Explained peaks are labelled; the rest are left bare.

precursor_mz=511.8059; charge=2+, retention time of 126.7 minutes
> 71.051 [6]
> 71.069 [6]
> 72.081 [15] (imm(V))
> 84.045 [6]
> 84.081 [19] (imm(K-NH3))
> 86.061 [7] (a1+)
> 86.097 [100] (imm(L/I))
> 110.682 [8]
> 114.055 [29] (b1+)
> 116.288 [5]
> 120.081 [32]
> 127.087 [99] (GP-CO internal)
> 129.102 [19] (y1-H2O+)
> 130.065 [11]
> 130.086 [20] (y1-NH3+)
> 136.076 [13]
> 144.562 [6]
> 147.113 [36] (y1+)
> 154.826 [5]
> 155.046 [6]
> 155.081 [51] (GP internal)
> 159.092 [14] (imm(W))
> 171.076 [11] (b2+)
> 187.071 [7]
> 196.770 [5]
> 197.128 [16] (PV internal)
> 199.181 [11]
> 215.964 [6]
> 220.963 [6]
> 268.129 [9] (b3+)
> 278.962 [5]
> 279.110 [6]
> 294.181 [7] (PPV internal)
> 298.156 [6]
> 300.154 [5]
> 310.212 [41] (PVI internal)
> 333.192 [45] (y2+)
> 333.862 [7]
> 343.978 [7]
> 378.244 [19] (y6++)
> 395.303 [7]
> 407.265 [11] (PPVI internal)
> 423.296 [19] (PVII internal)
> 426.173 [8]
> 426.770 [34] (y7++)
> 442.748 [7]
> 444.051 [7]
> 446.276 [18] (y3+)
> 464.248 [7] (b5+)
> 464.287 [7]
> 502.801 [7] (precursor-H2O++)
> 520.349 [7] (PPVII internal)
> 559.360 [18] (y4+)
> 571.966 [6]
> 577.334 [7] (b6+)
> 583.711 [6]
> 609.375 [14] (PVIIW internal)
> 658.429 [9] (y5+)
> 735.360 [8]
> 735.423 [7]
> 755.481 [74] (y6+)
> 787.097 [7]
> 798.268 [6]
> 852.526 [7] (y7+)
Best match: (ac)-AGPPVIIWK
Posterior probability: 99%
Other possibilities: nothing close
Modifications: acetylation on the N-terminus | Molecular formula: C51H79N11O11 | Precursor error: +1.2 ppm | Share of listed intensity explained: 76% | Backbone bonds with an ion: 8 of 8 | Protein match: Ketimine reductase mu-crystallin (CRYM, E6ZGP4) | Location: 2-10 | Protein's organism: Dicentrarchus labrax | Measured neutral mass: 1021.597 Da | Order taken from the database: none

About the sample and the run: Sample: Dicentrarchus labrax. Sample details: material: liver; time: 85 days of feeding. Enzyme used for proteolysis: trypsin. Spectra were acquired on Q Exactive.